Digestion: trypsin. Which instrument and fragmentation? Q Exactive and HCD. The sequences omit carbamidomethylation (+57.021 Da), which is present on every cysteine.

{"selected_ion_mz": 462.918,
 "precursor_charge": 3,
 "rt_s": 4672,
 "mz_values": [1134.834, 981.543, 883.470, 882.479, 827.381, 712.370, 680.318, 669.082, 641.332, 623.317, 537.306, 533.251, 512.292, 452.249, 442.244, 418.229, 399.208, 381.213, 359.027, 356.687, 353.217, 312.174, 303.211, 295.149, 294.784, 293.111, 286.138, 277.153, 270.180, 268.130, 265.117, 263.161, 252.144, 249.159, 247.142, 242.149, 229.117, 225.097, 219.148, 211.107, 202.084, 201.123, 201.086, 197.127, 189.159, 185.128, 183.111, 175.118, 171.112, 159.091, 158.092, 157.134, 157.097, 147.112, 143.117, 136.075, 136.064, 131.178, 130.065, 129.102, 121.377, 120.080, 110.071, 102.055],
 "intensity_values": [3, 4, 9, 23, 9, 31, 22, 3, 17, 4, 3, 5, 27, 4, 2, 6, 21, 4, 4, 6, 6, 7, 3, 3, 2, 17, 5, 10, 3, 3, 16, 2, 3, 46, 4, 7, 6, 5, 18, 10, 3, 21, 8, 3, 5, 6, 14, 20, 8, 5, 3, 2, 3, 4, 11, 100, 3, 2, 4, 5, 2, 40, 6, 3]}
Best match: LYEVGLAEISHR (near certain, 99%)
Elemental formula: C62H99N17O19; Calculated mass: 1385.7303 Da; Bonds covered: 9 of 11; Neutral mass: 1385.732 Da; Residues whose order the peaks leave open: L1-Y2, G5-L6
Annotated peaks:
175.12,y1 +R
312.17,y2 +H
399.21,y3 +S
512.29,y4 +I
641.33,y5 +E
712.37,y6 +A
356.69,y6++
882.48,y8 +GL
981.54,y9 +V
277.15,b2 +LY
158.09,y1-NH3
295.15,y2-NH3
623.32,y5-H2O
249.16,a2
129.10,int(VG-CO)
143.12,int(GL-CO)
157.10,int(VG)
157.13,int(LA-CO)
171.11,int(GL)
183.11,int(IS-H2O)
185.13,int(LA)
201.09,int(AE)
201.12,int(IS)
211.11,int(EV-H2O)
225.10,int(SH)
229.12,int(EV)
242.15,int(GLA)
265.12,int(YE-CO)
268.13,int(EVG-H2O)
270.18,int(VGL)
286.14,int(EVG)
293.11,int(YE)
102.06,immonium E
110.07,immonium H
136.08,immonium Y